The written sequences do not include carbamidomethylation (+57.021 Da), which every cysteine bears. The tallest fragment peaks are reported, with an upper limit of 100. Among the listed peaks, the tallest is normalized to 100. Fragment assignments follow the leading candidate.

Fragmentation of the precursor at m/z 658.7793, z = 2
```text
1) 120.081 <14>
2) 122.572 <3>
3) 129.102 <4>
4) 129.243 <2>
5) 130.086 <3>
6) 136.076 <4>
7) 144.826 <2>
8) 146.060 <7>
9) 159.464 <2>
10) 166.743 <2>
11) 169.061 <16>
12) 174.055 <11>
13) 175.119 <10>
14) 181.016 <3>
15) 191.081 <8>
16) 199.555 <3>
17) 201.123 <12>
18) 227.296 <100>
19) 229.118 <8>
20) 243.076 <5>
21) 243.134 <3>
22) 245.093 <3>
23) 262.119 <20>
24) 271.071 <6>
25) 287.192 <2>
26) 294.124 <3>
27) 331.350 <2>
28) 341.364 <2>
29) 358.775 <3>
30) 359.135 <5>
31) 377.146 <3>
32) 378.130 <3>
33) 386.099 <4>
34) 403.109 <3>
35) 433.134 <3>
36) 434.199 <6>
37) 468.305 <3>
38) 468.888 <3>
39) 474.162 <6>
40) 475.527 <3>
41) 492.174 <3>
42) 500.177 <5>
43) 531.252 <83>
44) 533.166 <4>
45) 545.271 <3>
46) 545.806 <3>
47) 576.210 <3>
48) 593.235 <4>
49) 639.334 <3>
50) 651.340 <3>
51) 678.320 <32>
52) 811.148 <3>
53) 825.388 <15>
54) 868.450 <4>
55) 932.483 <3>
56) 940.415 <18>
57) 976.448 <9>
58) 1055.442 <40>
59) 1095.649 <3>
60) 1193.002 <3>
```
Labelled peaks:
y1 +R 175.12
y4 +GSD 434.20
y5 +P 531.25
y6 +F 678.32
y7 +F 825.39
y8 +D 940.42
y9 +D 1055.44
b2 +AW[+3.9949] 262.12
b3 +D 377.15
b4 +D 492.17
b3-H2O 359.14
b4-H2O 474.16
int. DDF 378.13
Imm-F 120.08
Call: AW[+3.9949]DDFFPGSDR
Confidence: 85%
Monoisotopic mass: 1315.5469 Da | Matched intensity: 47% | Protein match: PRA1 family protein 3 (ARL6IP5, O75915) | Protein positions: 10-20 | Species: Homo sapiens | Measured neutral mass: 1315.544 Da

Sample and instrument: The biological source of the sample is Homo sapiens. Protease: trypsin. Data were collected with HCD fragmentation on Orbitrap Exploris 480.